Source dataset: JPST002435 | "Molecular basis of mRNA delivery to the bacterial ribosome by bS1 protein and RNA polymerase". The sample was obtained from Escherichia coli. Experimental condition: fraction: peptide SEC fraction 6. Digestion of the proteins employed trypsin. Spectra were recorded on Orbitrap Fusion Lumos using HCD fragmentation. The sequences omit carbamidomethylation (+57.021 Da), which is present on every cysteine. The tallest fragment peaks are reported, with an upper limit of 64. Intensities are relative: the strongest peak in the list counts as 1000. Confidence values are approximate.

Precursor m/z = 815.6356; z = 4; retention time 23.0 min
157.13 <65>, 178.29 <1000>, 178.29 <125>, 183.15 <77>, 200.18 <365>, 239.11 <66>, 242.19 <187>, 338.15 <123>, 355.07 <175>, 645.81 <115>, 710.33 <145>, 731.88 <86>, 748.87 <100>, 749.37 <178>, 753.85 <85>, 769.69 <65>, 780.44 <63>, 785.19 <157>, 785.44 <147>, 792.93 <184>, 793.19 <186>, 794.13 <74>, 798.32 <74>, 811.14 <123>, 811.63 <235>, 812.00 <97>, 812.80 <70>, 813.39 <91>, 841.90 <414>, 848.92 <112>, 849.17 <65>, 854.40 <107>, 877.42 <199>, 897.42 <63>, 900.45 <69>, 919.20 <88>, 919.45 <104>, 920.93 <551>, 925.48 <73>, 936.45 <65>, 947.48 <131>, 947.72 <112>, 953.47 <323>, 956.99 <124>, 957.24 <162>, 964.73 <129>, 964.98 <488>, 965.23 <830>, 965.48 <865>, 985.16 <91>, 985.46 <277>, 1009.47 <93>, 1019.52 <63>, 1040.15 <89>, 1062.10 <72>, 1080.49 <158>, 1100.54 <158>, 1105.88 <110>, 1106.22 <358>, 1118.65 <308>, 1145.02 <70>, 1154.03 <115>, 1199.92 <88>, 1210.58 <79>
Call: AAGEKPENGVFW(kyn)ESAGEGEYTVADITKEDR
Posterior probability: 0.40
Alternatives: something unlisted (0.60)
Annotated peaks: y(17)++ at 920.93; y(15)++ at 841.90; b(10) at 953.47; y(18)++ at 985.46; y(16)++ at 877.42; y(13)++ isotope at 749.37; b(11) at 1100.54; y(19)++ at 1080.49; b(13)++ at 710.33; y(8) at 947.48; y(20)++ at 1154.03; b(12)++ at 645.81; b(9) at 854.40; y(13)++ at 748.87; y(14)++ at 813.39; b(14)++ at 753.85; a(10) at 925.48; y(20)-H2O++ at 1145.02; y(20)+++ at 769.69; b(10)-NH3 at 936.45